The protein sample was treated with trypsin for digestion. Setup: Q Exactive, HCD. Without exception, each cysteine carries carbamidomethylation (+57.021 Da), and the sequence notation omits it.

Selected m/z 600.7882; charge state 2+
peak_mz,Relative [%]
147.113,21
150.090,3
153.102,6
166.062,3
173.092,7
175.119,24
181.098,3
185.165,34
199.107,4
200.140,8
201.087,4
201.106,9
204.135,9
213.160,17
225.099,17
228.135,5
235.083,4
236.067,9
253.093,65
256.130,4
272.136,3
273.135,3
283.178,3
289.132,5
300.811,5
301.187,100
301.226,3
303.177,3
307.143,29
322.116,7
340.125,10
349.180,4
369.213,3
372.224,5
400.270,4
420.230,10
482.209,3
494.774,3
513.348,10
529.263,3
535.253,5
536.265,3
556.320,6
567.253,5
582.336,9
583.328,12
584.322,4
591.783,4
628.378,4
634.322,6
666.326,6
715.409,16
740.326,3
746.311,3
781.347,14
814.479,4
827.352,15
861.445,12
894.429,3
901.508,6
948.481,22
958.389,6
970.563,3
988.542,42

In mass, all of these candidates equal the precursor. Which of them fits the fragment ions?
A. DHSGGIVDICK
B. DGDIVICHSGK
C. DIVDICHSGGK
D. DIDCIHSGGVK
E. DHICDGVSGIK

Pick A, DHSGGIVDICK. Compare the matched b and y ions: 13 for A, 2 for B, 2 for C, 2 for D and 3 for E.

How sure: confident
Labelled peaks: {"147.113": "y(1)", "307.143": "y(2)", "420.230": "y(3)", "535.253": "y(4)", "634.322": "y(5)", "861.445": "y(8)", "948.481": "y(9)", "253.093": "b(2)", "340.125": "b(3)", "567.253": "b(6)", "666.326": "b(7)", "781.347": "b(8)", "894.429": "b(9)", "289.132": "y(2)-H2O", "235.083": "b(2)-H2O", "322.116": "b(3)-H2O", "225.099": "a(2)", "591.783": "parent-H2O++", "228.135": "int(GGI)"}
Probable co-eluting peptide: LVSSVSDLPKR [z=2] - y(1) 175.119, b(2) 213.160, y(3) 400.270, y(4) 513.348, y(5) 628.378, y(6) 715.409, y(7) 814.479, y(8) 901.508, y(9) 988.542